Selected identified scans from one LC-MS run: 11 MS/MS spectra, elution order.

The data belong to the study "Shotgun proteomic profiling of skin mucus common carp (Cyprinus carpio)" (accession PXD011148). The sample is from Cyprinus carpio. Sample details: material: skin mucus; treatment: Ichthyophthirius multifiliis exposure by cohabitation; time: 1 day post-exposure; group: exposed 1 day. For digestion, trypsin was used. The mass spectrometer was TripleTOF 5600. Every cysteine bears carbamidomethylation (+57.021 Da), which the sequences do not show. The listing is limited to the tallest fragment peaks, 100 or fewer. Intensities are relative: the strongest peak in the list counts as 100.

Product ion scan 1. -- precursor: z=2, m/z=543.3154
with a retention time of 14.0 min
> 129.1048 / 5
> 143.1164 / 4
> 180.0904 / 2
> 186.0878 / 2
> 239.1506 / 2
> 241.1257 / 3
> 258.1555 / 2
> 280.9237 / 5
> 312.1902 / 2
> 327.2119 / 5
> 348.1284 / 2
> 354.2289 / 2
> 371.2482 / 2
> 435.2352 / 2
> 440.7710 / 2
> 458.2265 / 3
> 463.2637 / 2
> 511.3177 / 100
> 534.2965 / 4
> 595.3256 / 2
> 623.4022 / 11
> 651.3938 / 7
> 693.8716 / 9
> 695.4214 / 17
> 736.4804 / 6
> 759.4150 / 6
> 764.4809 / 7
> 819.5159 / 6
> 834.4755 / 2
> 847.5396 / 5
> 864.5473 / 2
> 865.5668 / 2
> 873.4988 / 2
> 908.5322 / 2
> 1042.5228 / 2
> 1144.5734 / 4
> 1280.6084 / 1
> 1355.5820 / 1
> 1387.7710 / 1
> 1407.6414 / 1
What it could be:
#1 AVRPQVLM[Oxidation]R	very likely, 90%
Share of listed intensity explained: 63%
Cleavages seen: 4 of 8
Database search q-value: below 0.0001
Fragment assignments:
a(2) 143.12
y(2)-CH4SO 258.16
b(3) 327.21
y(3) 435.24
precursor-CH4SO^2+ 511.32
y(4) 534.30
b(6) 651.39
y(6)-CH4SO 695.42
a(7) 736.48
y(6) 759.42
b(7) 764.48

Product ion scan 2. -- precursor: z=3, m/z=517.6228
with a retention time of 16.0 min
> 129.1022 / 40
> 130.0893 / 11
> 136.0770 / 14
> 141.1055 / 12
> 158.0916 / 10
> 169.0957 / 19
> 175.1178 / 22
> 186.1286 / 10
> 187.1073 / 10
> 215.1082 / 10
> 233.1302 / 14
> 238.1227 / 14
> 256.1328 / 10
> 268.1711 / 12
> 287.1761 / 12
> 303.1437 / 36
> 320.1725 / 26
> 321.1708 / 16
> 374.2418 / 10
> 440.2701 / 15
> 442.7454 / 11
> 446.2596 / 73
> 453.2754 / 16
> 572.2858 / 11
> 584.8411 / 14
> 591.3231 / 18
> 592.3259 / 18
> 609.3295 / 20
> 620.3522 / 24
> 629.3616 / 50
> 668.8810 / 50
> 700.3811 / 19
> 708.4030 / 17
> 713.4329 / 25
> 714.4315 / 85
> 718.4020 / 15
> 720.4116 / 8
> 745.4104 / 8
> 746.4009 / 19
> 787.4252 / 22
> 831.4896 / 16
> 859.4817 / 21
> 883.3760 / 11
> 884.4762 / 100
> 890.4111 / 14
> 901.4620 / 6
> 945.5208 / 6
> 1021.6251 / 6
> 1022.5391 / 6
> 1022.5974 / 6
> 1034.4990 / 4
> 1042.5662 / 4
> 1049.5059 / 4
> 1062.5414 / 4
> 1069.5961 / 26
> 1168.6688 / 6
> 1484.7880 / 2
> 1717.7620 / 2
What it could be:
#1 VDPAVGKPSAPASVQK	near certain, 99%
Share of listed intensity explained: 40%
Cleavages seen: 8 of 15
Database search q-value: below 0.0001
Fragment assignments:
y(1)-H2O 129.10
a(2) 187.11
y(3) 374.24
y(9)^2+ 442.75
y(14)^3+ 446.26
y(12)^2+ 584.84
y(13)^2+ 620.35
y(6) 629.36
y(14)^2+ 668.88
y(8) 787.43
y(9) 884.48
y(11) 1069.60
y(12) 1168.67

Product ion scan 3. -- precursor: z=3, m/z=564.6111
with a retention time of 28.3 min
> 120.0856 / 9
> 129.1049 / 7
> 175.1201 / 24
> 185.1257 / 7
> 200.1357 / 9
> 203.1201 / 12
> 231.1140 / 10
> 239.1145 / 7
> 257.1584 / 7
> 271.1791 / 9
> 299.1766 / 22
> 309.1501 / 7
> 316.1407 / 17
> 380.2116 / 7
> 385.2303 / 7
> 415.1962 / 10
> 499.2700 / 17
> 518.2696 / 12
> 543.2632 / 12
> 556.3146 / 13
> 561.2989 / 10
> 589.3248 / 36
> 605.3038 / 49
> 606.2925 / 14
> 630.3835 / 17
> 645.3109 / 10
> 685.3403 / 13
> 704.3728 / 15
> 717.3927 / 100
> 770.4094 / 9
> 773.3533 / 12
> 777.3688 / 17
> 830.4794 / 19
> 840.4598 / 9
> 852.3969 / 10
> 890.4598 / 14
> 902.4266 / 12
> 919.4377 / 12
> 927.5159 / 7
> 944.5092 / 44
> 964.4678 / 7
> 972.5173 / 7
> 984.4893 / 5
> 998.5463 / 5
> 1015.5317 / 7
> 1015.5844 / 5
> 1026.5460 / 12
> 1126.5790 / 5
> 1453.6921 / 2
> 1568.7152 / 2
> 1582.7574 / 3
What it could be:
#1 MVPM[Oxidation]AVQQSVSAANSR	very likely, 85%
#2 M[Oxidation]VPMAVQQSVSAANSR	long shot, 5%
The doubt is over which residue is modified.
Share of listed intensity explained: 22%
Cleavages seen: 6 of 15
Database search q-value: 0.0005
Fragment assignments, taking the likeliest candidate:
y(1) 175.12
a(2) 203.12
b(2) 231.11
y(5) 518.27
PM[Oxidation]AVQ internal 543.26
y(6) 605.30
b(6) 645.31
y(7) 704.37
y(9)-NH3 902.43

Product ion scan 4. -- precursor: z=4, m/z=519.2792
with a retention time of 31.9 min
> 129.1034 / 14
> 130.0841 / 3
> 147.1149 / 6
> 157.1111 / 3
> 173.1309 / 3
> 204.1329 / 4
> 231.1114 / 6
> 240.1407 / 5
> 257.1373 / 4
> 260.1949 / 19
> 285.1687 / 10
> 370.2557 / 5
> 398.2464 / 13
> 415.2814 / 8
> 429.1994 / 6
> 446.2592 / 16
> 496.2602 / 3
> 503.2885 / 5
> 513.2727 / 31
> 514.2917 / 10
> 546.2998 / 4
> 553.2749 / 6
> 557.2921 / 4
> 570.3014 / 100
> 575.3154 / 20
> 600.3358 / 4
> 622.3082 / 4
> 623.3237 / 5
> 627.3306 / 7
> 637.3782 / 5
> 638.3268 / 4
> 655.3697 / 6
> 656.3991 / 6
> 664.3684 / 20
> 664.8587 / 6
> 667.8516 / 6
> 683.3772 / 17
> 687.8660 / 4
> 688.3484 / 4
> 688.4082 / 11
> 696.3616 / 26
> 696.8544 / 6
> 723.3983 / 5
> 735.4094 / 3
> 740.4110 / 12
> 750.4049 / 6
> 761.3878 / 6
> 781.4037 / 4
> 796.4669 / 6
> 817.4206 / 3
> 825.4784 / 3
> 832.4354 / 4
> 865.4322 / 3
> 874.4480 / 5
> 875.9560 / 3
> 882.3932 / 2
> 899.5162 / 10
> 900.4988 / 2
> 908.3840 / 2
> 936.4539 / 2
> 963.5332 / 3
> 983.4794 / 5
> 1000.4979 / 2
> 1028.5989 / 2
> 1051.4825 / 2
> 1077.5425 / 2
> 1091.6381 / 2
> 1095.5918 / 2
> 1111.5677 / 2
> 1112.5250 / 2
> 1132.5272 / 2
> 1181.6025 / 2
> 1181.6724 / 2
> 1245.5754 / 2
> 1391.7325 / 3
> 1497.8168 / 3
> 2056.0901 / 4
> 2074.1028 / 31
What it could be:
#1 RQVEGLM[Oxidation]SENSVLKATAPK	very likely, 90%
Share of listed intensity explained: 45%
Cleavages seen: 6 of 18
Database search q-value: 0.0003
Fragment assignments:
y(1)-H2O 129.10
y(1)-NH3 130.08
y(1) 147.11
b(2) 285.17
y(4)-H2O 398.25
b(4)-NH3 496.26
b(4) 513.27
b(5)-NH3 553.27
b(5) 570.30
b(6) 683.38
y(13)^2+ 696.36
y(15)^2+ 781.40
y(10) 1028.60
y(13) 1391.73
y(15)-CH4SO 1497.82
precursor 2074.10

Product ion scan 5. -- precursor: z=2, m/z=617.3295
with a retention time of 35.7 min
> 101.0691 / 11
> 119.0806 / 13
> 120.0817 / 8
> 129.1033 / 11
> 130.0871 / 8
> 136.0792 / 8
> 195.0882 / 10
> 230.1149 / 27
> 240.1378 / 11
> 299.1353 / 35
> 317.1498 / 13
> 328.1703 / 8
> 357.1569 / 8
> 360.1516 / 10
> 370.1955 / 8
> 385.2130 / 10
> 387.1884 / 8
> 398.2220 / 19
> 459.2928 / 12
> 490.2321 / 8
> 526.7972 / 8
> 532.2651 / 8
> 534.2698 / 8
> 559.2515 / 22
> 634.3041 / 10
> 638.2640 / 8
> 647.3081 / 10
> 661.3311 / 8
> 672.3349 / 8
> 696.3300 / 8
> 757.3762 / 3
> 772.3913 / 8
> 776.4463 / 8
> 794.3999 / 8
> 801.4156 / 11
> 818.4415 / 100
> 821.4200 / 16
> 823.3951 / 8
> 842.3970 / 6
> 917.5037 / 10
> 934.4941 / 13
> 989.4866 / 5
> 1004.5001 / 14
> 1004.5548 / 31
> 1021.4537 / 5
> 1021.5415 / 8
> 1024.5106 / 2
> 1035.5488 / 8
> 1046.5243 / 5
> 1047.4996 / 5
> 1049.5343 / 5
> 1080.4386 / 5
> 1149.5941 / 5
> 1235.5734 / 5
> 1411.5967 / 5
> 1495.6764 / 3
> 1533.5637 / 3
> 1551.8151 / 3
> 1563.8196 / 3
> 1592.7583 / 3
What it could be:
#1 TQSVPFDQALK	very likely, 90%
Share of listed intensity explained: 45%
Cleavages seen: 4 of 10
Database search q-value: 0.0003
Fragment assignments:
Imm-F 120.08
y(1)-H2O 129.10
y(1)-NH3 130.09
b(2) 230.11
b(3)-H2O 299.14
b(3) 317.15
y(4) 459.29
PFDQA internal 559.25
PFDQAL internal 672.33
y(7)-NH3 801.42
y(7) 818.44
y(8) 917.50
y(9) 1004.55

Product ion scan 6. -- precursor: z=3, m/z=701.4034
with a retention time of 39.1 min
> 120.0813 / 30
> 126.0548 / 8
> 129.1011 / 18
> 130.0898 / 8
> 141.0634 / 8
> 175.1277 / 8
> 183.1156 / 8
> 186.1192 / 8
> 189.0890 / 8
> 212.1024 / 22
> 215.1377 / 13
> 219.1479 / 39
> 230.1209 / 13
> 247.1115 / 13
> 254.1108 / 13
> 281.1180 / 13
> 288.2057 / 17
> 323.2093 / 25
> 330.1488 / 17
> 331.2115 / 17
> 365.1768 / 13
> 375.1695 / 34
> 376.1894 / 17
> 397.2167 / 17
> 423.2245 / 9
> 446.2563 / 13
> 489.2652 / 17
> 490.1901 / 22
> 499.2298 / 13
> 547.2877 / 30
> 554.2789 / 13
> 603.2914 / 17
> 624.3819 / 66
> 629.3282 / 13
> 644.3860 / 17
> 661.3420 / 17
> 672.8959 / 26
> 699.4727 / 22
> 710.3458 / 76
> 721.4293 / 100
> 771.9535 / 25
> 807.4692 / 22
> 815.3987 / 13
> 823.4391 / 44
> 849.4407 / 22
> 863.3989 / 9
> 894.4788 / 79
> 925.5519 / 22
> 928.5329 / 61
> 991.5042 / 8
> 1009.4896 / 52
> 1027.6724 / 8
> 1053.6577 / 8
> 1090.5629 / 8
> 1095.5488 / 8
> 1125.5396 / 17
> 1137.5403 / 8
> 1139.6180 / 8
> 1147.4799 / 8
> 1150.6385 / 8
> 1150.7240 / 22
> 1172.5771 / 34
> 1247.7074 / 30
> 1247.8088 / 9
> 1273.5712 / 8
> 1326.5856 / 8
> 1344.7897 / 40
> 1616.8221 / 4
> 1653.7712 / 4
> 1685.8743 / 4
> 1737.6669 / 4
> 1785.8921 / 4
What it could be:
#1 FVEIATPPPPKPEPVVTKR	near certain, 99%
Share of listed intensity explained: 34%
Cleavages seen: 9 of 18
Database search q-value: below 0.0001
Fragment assignments:
Imm-F 120.08
a(2) 219.15
PPK internal 323.21
b(3) 376.19
PEPV internal 423.22
b(4) 489.27
y(11)^2+ 624.38
y(12)^2+ 672.90
y(13)^2+ 721.43
y(14)^2+ 771.95
y(15)^2+ 807.47
y(8) 925.55
y(17)^2+ 928.53
y(9) 1053.66
y(12) 1344.79

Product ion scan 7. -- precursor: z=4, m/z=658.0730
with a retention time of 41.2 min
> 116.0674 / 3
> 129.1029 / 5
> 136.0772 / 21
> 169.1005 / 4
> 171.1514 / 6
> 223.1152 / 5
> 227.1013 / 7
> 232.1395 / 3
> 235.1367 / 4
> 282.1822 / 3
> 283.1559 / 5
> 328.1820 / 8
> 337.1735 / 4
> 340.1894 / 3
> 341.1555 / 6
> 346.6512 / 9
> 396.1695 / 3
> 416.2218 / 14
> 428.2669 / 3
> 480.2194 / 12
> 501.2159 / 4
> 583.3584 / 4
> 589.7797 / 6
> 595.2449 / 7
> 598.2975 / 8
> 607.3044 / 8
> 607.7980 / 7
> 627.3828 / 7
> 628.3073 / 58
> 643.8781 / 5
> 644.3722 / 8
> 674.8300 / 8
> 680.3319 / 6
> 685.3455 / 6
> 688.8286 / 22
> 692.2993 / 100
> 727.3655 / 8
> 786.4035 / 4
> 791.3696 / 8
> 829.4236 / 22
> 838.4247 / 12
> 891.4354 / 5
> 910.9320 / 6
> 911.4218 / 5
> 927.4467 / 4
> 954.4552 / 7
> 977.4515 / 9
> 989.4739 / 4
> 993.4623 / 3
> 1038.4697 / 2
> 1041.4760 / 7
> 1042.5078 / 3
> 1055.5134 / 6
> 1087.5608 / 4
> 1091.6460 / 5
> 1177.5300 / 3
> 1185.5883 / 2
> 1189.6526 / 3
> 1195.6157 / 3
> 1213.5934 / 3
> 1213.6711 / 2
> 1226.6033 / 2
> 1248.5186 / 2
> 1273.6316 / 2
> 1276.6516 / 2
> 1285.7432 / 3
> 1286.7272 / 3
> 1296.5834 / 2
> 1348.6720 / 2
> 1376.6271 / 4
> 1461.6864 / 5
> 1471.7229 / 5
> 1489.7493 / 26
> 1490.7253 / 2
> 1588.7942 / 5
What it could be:
#1 KANIRDNQDGTYLVSYVPDM[Oxidation]TGR	near certain, 99%
Share of listed intensity explained: 55%
Cleavages seen: 12 of 22
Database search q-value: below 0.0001
Fragment assignments:
Imm-Y 136.08
y(2) 232.14
y(6)^2+ 346.65
y(4)-CH4SO 416.22
y(4) 480.22
b(5) 583.36
y(5) 595.24
b(11)-H2O^2+ 598.30
b(11)^2+ 607.30
b(12)^2+ 688.83
y(6) 692.30
y(7)-CH4SO 727.37
b(14)-NH3^2+ 786.40
y(7) 791.37
b(15)-H2O^2+ 829.42
b(15)^2+ 838.42
b(16)-H2O^2+ 910.93
y(9) 1041.48
b(9) 1055.51
a(11) 1185.59
b(11) 1213.59
b(13)-H2O 1471.72
b(13) 1489.75
b(14) 1588.79

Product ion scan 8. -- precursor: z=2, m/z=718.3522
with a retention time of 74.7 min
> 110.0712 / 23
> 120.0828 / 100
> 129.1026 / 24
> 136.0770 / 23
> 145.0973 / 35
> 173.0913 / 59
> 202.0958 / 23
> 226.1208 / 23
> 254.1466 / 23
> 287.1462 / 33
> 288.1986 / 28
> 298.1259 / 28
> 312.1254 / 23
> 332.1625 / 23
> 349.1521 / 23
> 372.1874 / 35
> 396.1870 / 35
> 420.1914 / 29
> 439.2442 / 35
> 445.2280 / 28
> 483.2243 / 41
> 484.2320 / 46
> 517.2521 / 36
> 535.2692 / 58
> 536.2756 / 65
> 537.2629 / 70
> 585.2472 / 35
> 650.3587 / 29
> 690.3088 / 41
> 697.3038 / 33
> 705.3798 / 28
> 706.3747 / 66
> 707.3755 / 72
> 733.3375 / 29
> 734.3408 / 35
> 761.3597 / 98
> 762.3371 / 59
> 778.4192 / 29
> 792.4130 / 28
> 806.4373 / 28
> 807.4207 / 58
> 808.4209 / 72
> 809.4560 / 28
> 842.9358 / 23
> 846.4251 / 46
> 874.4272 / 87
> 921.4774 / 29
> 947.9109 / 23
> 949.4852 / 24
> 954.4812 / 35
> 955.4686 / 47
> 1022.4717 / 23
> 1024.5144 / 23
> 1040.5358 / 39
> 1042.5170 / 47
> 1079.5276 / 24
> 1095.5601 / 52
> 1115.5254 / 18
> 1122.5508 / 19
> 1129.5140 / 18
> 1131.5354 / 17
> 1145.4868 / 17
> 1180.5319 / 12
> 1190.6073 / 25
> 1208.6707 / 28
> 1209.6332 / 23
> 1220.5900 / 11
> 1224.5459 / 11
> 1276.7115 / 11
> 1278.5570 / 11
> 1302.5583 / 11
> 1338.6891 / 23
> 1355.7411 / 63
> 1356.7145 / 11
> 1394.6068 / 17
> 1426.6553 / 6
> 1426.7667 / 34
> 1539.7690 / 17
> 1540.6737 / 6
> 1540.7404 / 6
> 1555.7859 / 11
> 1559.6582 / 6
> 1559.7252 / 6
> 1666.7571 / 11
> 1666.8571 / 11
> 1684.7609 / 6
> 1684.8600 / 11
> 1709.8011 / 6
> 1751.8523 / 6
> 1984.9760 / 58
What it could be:
#1 [Gln->pyro-Glu]-QGLNSFTGISCIR	very likely, 90%
Share of listed intensity explained: 15%
Cleavages seen: 6 of 12
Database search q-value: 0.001
Fragment assignments:
Imm-F 120.08
a(3) 254.15
y(2) 288.20
b(4) 396.19
b(5) 483.22
y(4)-H2O 517.25
y(4) 535.27
y(6) 705.38
y(7) 806.44
y(9) 1040.54

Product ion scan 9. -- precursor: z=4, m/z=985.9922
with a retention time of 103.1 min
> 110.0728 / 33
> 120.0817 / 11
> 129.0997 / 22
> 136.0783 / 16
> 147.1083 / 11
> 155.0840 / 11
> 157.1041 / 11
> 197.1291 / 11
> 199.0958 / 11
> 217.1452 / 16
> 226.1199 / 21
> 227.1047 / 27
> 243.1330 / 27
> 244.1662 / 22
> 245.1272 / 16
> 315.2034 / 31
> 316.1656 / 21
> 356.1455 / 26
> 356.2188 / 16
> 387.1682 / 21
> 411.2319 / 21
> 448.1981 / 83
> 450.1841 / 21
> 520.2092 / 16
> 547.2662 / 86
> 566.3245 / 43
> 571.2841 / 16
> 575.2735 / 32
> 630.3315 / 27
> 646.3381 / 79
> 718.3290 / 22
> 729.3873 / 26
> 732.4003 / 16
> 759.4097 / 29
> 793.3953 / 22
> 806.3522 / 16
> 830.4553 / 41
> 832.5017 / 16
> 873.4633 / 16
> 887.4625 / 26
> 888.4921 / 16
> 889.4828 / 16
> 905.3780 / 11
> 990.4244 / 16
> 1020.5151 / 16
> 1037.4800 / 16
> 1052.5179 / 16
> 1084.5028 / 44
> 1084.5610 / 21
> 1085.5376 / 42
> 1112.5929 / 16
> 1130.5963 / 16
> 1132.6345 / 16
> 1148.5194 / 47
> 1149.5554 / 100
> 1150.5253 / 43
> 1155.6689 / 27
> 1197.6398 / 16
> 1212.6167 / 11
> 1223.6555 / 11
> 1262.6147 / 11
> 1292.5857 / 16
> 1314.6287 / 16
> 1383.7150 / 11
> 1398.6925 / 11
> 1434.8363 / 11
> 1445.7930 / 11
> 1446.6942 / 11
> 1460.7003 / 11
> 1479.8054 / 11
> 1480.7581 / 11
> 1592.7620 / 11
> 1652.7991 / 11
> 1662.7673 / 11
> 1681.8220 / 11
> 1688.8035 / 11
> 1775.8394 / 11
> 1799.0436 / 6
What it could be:
#1 YFHVVIAGPQDSPFEGGTFKLELFLPEEYPM[Oxidation]AAPK	very likely, 90%
Share of listed intensity explained: 38%
Cleavages seen: 13 of 34
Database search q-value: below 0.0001
Fragment assignments:
Imm-H 110.07
Imm-F 120.08
Imm-Y 136.08
AGP internal 226.12
y(2) 244.17
y(3) 315.20
PEE internal 356.15
LEL internal 356.22
PM[Oxidation]AA internal 387.17
b(3) 448.20
b(4) 547.27
y(6) 630.33
b(5) 646.34
b(6) 759.41
y(7) 793.40
b(7) 830.46
b(8) 887.46
b(10) 1112.59
y(10) 1148.52
b(12) 1314.63

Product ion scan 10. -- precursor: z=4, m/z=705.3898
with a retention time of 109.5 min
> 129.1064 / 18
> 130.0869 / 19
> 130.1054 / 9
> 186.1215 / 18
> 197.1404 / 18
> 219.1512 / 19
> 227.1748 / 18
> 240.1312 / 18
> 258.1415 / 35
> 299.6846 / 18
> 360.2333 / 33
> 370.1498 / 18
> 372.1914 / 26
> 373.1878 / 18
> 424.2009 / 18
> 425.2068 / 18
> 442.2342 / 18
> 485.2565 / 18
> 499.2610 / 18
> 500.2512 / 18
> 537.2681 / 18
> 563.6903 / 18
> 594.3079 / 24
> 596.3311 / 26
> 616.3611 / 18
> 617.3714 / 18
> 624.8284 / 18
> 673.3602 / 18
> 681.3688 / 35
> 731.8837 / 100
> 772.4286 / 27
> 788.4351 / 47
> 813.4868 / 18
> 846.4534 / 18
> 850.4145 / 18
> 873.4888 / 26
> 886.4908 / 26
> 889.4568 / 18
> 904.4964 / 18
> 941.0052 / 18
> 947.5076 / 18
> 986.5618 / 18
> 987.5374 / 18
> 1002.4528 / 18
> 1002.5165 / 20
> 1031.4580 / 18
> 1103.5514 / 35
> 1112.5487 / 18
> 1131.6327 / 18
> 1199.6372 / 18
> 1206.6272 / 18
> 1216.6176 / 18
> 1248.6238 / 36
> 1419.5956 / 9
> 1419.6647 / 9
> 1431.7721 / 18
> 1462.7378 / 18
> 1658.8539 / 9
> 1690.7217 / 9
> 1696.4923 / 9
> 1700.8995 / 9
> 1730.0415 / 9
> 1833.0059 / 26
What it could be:
#1 AGKDLISSLTSGLLTIGDRFGGALDAAAK	very likely, 90%
Share of listed intensity explained: 20%
Cleavages seen: 8 of 28
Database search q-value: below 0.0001
Fragment assignments:
y(1)-NH3 130.09
b(6)^2+ 299.68
b(4) 372.19
y(13)^2+ 624.83
y(14)^2+ 681.37
b(8) 772.43
y(16)^2+ 788.44
y(18)^2+ 873.49
b(10) 986.56
y(19) 1833.01

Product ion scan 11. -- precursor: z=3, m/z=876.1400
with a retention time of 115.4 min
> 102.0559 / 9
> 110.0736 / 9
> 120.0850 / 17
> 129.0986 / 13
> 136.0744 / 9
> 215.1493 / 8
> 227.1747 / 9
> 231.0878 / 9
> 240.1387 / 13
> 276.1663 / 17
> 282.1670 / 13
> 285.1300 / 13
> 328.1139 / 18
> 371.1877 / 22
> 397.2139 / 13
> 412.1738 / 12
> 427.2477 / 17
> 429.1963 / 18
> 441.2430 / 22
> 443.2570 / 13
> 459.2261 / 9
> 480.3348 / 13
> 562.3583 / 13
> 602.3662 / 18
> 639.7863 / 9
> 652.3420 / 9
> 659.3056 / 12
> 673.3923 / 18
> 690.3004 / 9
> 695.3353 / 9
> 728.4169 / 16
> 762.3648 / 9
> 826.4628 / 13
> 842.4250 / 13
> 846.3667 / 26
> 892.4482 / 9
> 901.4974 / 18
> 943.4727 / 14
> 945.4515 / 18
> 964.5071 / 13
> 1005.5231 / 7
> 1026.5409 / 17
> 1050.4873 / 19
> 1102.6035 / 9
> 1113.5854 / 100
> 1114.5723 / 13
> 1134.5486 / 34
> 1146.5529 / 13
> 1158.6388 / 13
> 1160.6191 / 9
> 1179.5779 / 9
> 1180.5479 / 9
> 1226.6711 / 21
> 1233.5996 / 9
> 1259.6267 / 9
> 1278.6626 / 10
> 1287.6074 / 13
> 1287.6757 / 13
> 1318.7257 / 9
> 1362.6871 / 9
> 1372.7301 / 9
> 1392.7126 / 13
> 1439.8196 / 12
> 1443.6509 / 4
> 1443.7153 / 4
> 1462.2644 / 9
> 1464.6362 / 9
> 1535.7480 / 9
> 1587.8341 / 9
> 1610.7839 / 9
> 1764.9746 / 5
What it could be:
#1 LLFSLAGAAEEQGILPDDLANVITR	very likely, 90%
Share of listed intensity explained: 26%
Cleavages seen: 8 of 24
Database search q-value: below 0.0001
Fragment assignments:
Imm-E 102.06
b(2) 227.17
y(2) 276.17
PDD internal 328.11
b(4)-H2O 443.26
y(5) 602.37
y(6) 673.39
y(8) 901.50
y(10) 1113.59
y(11) 1226.67
b(13) 1287.68